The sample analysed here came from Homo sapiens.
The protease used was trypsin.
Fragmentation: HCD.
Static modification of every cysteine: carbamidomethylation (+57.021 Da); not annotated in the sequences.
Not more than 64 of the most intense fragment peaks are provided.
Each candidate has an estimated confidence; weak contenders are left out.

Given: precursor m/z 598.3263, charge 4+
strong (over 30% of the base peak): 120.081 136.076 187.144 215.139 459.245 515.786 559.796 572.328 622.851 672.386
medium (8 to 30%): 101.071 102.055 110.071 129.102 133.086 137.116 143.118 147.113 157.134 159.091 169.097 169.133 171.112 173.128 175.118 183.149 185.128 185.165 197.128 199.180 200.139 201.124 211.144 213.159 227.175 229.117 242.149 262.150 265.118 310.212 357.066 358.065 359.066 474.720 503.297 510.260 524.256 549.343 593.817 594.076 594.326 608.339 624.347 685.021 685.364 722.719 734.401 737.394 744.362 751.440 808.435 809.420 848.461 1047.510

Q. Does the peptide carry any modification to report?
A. Yes. The peptide carries the following: cyclisation to pyroglutamate on the N-terminus.

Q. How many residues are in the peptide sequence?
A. Peptide length = 21 residues.

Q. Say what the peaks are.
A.
- y1, 175.118
- y2, 262.150
- y8 2+, 459.245
- y9 2+, 515.786
- y10 2+, 572.328
- y11 2+, 622.851
- y12 2+, 672.386
- y16 3+, 608.339
- y18 3+, 685.021
- y19 3+, 722.719
- b8 2+, 474.720
- b9, 1047.510
- b9 2+, 524.256
- b13 2+, 737.394
- a2, 197.128
- a3, 310.212
- prec-H2O 4+, 593.817
- Q immonium, 101.071
- E immonium, 102.055
- H immonium, 110.071

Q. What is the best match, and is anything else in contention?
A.
- [Gln->pyro-Glu]-QLLDDHKDVVTLLAEGLRESR (99%)